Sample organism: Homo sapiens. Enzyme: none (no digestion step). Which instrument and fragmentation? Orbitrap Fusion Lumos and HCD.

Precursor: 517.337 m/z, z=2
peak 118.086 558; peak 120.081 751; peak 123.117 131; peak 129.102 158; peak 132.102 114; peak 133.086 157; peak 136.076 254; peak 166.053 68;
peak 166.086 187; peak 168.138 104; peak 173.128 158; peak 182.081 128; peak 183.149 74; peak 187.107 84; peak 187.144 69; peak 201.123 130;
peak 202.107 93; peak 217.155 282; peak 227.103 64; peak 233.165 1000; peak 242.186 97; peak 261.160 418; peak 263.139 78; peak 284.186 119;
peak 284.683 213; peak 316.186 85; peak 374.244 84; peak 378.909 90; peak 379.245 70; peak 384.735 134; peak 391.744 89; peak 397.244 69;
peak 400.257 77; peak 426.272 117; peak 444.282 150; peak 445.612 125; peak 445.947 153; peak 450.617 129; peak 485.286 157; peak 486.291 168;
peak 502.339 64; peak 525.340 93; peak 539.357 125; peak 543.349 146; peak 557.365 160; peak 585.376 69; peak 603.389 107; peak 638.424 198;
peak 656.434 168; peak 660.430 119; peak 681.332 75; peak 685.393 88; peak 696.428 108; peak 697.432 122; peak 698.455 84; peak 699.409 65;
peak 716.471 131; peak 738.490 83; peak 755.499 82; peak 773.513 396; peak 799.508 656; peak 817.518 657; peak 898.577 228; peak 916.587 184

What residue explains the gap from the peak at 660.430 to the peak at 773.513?
The gap comes to 113.083. The residue that fits is leucine or isoleucine (L/I), residue mass 113.084.

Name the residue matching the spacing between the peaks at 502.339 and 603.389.
The residue mass of threonine (T) is 101.048, which matches the gap of 101.050.

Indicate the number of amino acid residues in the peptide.
Its length is 9 residues.

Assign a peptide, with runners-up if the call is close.
FLLKTLTVV (high, 99%)

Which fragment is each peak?
a2 233.165
imm(F) 120.081
b7 817.518
b7-H2O 799.508
y1 118.086
b2 261.160
y7 773.513
y2 217.155
b8-H2O 898.577
b8 916.587
TV-CO internal 173.128
KTLT internal 444.282
b6 716.471
TV internal 201.123
y6 660.430
b5 603.389
LK internal 242.186
TLT internal 316.186
b3 374.244
b6-H2O 698.455
y7-H2O 755.499
b7-H2O^2 400.257
b5-H2O 585.376
b4 502.339

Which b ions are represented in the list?
b2, b3, b4, b5, b6, b7 and b8.